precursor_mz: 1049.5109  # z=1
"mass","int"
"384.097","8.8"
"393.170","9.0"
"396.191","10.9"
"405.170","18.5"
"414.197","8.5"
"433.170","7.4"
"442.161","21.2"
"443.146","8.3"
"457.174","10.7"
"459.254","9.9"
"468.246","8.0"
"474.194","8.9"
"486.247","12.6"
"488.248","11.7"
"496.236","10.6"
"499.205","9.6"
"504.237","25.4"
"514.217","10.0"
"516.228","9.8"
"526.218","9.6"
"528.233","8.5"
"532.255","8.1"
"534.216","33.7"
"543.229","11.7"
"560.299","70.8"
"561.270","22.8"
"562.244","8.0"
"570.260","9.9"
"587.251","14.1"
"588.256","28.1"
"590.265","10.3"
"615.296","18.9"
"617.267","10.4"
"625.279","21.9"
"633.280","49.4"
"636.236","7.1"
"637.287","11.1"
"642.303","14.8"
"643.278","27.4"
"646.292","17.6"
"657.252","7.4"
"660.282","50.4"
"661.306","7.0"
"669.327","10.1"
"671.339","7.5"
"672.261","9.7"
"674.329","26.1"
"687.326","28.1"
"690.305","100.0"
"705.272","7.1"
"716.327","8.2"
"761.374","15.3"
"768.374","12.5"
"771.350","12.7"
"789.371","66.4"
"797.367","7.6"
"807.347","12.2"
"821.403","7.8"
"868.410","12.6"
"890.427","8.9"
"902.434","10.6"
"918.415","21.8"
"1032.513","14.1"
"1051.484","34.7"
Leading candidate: VEFQEGVEL
Confidence: firm
PTMs: none
Precursor error: -3.9 ppm
Backbone bonds with an ion: 7 of 8
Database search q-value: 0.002
Taxon: Homo sapiens
Observed mass: 1048.504 Da
Residues whose order the peaks leave open: V1-E2
Identified fragments:
674.329 y6
821.403 y7
504.237 b4
633.280 b5
690.305 b6
789.371 b7
918.415 b8
771.350 b7-18
761.374 a7
890.427 a8
405.170 internal EFQ
414.197 internal QEGV
534.216 internal EFQE

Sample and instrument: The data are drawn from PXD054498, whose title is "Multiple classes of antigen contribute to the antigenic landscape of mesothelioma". Sample origin: Homo sapiens. Sample conditions: material: pleural effusion cells; clinical group: epithelioid malignant pleural mesothelioma; extract: HLA class I peptides (W6/32 immunoprecipitation). The workflow contained no protease digestion step. What were the spectra measured on? Bruker Daltonics timsTOF series.